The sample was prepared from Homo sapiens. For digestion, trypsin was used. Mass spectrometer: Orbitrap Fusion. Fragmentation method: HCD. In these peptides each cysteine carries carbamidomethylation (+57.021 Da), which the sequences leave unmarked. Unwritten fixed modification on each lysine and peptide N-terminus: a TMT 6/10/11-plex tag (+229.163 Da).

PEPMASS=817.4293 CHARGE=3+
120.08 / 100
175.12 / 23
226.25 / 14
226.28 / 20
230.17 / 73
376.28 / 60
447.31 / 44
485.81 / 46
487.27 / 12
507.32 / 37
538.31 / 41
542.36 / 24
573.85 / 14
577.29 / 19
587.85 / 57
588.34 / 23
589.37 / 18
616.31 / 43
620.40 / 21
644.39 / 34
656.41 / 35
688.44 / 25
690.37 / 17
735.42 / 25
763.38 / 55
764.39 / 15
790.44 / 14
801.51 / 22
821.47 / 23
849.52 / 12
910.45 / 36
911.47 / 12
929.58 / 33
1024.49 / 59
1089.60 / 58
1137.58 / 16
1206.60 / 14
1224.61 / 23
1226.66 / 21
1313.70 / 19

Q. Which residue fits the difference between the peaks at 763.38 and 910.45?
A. Delta = 147.07; match: phenylalanine (F) (residue mass 147.07).

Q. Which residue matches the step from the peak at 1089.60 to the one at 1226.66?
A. gap=137.06; residue=histidine (H); residue mass=137.06

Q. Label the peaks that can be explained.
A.
175.12	y1 +R
589.37	y5
688.44	y6 +V
801.51	y7 +L
929.58	y8 +Q
1089.60	y9 +C
1226.66	y10 +H
1313.70	y11 +S
487.27	b2 +QE
616.31	b3 +E
763.38	b4 +F
910.45	b5 +F
1024.49	b6 +N
1137.58	b7 +L
1224.61	b8 +S
1206.60	b8-H2O
120.08	immonium F
230.17	cleaved tag

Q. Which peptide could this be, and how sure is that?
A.
1. QEEFFNLSHCQLVTLISR 99%

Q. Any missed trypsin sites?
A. Missed sites: 0.

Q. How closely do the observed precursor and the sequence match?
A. The theoretical m/z is 817.4282, which gives an error of +1.4 ppm.

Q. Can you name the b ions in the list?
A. b2, b3, b4, b5, b6, b7 and b8.